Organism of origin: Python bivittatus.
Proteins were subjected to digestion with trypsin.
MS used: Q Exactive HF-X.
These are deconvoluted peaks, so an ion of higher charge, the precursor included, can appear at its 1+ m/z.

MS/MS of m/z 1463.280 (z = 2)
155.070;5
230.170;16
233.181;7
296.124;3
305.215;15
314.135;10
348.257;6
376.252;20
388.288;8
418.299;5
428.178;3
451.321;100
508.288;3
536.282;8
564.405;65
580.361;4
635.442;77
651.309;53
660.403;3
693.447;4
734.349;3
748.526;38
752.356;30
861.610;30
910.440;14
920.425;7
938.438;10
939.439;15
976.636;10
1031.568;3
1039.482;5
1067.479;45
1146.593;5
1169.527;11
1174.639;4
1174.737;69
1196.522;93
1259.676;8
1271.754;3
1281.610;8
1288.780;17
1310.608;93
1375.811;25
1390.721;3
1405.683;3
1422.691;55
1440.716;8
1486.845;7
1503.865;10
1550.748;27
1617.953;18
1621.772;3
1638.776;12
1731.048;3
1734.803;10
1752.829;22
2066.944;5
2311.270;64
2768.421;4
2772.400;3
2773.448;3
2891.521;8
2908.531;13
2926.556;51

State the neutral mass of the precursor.
By the relation M = (m/z − 1.00728) × 2, M is 2924.545 Da.

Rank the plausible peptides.
[TMTpro]-AC[Carbamidomethyl]DTWEEILQSNPTDLLALK[TMTpro] - 99%

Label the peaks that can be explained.
ion	m/z
y1	451.321
y2	564.405
y3	635.442
y4	748.526
y5	861.610
y6	976.636
y8	1174.737
y9	1288.780
y10	1375.811
y11	1503.865
b1	376.252
b2	536.282
b3	651.309
b4	752.356
b5	938.438
b6	1067.479
b7	1196.522
b9	1422.691
b10	1550.748
y9-NH3	1271.754
y11-NH3	1486.845
b4-H2O	734.349
b5-H2O	920.425
b12-NH3	1734.803
a1	348.257
a2	508.288
a5	910.440
a6	1039.482
int PTD-H2O	296.124
int PTD	314.135
int NPTD	428.178
intact tag	305.215

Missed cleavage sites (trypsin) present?
None were missed.

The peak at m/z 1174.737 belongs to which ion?
Identity of m/z 1174.737: y8 - the last 8 residues (PTDLLALK), charge 1+.